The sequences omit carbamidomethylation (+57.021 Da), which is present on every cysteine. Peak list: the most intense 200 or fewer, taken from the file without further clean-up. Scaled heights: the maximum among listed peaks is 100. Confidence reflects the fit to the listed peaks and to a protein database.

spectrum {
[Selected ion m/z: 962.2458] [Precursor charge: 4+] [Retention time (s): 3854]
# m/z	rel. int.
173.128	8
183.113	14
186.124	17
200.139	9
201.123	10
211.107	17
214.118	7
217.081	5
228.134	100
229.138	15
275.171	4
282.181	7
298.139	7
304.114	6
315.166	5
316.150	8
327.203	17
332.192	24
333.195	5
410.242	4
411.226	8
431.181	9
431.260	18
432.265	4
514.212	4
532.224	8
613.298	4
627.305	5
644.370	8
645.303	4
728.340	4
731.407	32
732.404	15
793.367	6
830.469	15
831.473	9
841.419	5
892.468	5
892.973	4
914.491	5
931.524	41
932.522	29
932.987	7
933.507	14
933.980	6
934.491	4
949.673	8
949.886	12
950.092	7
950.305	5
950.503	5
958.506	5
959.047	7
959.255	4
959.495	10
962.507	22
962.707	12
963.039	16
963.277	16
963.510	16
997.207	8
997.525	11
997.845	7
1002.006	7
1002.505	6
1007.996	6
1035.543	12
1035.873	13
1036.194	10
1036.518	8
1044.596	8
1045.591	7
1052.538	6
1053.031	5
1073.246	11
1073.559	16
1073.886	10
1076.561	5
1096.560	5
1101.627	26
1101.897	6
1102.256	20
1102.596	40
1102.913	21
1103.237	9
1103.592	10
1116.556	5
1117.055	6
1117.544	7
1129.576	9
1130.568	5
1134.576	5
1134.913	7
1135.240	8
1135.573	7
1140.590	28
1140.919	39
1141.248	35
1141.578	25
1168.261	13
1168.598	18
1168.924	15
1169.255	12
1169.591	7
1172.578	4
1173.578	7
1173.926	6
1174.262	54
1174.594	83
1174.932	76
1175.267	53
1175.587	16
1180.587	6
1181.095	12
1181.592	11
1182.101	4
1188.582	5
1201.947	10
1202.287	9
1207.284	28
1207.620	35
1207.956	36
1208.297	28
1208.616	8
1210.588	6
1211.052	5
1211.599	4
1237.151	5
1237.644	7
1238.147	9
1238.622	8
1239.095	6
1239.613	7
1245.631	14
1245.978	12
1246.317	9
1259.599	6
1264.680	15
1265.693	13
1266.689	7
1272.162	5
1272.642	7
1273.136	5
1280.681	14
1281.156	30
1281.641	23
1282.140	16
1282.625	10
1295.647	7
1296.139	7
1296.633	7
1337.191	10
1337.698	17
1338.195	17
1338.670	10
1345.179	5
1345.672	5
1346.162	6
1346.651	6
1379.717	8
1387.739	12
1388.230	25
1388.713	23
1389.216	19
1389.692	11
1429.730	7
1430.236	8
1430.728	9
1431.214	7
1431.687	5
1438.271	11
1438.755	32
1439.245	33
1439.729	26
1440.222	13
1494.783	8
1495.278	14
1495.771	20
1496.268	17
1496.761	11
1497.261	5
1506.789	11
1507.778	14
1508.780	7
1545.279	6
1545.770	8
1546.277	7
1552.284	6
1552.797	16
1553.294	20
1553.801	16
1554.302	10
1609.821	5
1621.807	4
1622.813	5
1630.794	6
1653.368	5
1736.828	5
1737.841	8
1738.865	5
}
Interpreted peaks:
y2 +QK: 275.171
y3 +G: 332.192
y4 +V: 431.260
y6 +NV: 644.370
y7 +S: 731.407
y8 +V: 830.469
y9 +T: 931.524
y10 +I: 1044.596
y11 +G: 1101.627
y12 +Y: 1264.680
y15 +GGQ: 1506.789
y16 +D: 1621.807
y17 +D: 1736.828
y18^2 +K: 932.987
y21^2 +ETH: 1116.556
y22^2 +K: 1180.587
y23^2 +I: 1237.151
y25^2 +LS: 1337.191
y26^2 +T: 1387.739
y27^2 +T: 1438.271
y28^2 +L: 1494.783
y29^2 +D: 1552.284
y31^3 +SL: 1101.897
y35^4: 933.980
b2 +IN: 228.134
b3 +V: 327.203
b11: 1173.578
y3-NH3: 315.166
y9-NH3: 914.491
y24-NH3^2: 1272.162
y27-NH3^2: 1429.730
b2-NH3: 211.107
b4-H2O: 410.242
b4-NH3: 411.226
b24-H2O^2: 1282.625
a2: 200.139
internal VTD-H2O: 298.139
internal TDS: 304.114
internal VTD: 316.150
b2 iso1: 229.138
y3 iso1: 333.195
y4 iso1: 432.265
y7 iso1: 732.404
y8 iso1: 831.473
y9 iso1: 932.522
y10 iso1: 1045.591
y21^2 iso1: 1117.055
y22^2 iso1: 1181.095
y22^2 iso2: 1181.592
y22^2 iso3: 1182.101
y23^2 iso1: 1237.644
y23^2 iso2: 1238.147
y12 iso1: 1265.693
y12 iso2: 1266.689
y25^2 iso1: 1337.698
y25^2 iso2: 1338.195
y26^2 iso1: 1388.230
y27-NH3^2 iso1: 1430.236
y27-NH3^2 iso2: 1430.728
y28^2 iso1: 1495.278
y28^2 iso2: 1495.771
y28^2 iso3: 1496.268
y29^2 iso1: 1552.797
y29^2 iso2: 1553.294
y29^2 iso3: 1553.801
y16 iso1: 1622.813
y17 iso1: 1737.841
Best match: INVTDSLDLTTLSIKETHKDDGGQYGITVSNVVGQK, probability 0.99
Modified residues: none
Molecular formula: C165H273N45O60
Theoretical neutral mass: 3844.9694 Da
Cleavages seen: 26 of 35

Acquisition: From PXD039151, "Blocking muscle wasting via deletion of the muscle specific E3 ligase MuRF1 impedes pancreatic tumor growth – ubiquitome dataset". The analysed material came from Mus musculus. Experimental condition: material: tibialis anterior muscle (pooled); extract: diGly (K-ε-GG) ubiquitin remnant peptide enrichment. Protein digestion was performed with trypsin. Instrument used: Orbitrap Fusion Lumos. Fragmentation used: HCD.